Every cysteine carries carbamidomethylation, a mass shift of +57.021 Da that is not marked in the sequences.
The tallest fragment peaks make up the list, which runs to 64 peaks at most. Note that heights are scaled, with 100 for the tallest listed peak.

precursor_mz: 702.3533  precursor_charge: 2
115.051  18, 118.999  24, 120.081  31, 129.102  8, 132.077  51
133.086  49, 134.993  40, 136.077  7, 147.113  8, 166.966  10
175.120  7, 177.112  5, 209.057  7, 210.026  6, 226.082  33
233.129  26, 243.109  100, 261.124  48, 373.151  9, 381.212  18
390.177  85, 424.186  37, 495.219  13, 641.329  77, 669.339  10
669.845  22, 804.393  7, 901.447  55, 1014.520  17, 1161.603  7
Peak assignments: 390.177 = b3, 901.447 = y7, 261.124 = b2, 233.129 = a2, 1014.520 = y8, 175.120 = y1
Shortlist:
#1 M(ox)LEITVWDQPR - probable, 90%
Modifications: oxidation on M1
Calculated monoisotopic mass: 1402.6915 Da
Precursor error: +0.4 ppm
Cleavages seen: 4 of 10
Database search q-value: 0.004
From protein: Regulating synaptic membrane exocytosis protein 1 (Rims1, Q99NE5)
Protein positions: 662-672
Observed mass: 1402.692 Da
Order not fixed by the main ion series: M1-L2, T5-P10

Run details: organism=Mus musculus. Sample conditions: material: embryonic stem cells; silac mix: Tet1 FLAG IP (light) vs empty vector IP (heavy). Protein digestion was performed with trypsin. For these measurements the instrument was LTQ Orbitrap Velos and fragmentation was done by HCD.